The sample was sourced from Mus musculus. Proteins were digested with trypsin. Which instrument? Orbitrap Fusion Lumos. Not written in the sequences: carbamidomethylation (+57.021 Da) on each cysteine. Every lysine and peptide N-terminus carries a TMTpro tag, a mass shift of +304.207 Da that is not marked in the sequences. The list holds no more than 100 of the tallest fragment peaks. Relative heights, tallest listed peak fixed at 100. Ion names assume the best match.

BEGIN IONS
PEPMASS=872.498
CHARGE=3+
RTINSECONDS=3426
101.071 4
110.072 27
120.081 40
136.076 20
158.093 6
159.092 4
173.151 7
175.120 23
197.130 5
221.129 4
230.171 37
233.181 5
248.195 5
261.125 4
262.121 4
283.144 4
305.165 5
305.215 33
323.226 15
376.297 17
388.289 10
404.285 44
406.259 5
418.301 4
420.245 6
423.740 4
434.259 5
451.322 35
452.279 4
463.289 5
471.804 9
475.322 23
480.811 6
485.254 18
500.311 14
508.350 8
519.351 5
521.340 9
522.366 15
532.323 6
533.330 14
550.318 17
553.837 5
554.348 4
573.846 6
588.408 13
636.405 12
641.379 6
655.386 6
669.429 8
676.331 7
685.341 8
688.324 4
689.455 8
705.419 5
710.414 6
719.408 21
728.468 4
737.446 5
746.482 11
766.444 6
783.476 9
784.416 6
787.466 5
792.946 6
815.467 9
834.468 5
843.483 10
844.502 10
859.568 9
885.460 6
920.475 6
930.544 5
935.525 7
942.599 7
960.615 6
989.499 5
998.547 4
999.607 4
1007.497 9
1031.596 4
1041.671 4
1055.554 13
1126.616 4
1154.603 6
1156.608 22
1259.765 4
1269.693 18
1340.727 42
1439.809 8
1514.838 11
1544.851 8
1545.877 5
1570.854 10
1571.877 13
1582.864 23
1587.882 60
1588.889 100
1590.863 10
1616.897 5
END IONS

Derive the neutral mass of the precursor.
Neutral mass: 2614.472 Da; formula: (m/z − 1.00728) × 3.

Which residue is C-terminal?
K, lysine.

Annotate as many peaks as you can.
451.322 (y(1)) | 522.366 (y(2)) | 669.429 (y(3)) | 783.476 (y(4)) | 930.544 (y(5)) | 1031.596 (y(6)) | 452.279 (b(1)) | 999.607 (b(3)) | 500.311 (b(3)++) | 573.846 (b(4)++) | 655.386 (b(5)++) | 719.408 (b(6)++) | 792.946 (b(7)++) | 843.483 (b(8)++) | 766.444 (y(4)-NH3) | 710.414 (b(6)-H2O++) | 784.416 (b(7)-NH3++) | 834.468 (b(8)-H2O++) | 101.071 (imm Q) | 120.081 (imm F) | 136.076 (imm Y) | 305.215 (intact tag)

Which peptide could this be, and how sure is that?
FKDFYQFTFNFAK (90%)
Likely co-fragmented peptide: VALTGLTVAEYFR/2 at m/z 872.50, with 175.120 (y(1)) | 475.322 (b(2)) | 485.254 (y(3)) | 588.408 (b(3)) | 689.455 (b(4)) | 746.482 (b(5)) | 960.615 (b(7)) | 1055.554 (y(9)) | 1156.608 (y(10)) | 1259.765 (b(10)) | 1269.693 (y(11)) | 1340.727 (y(12))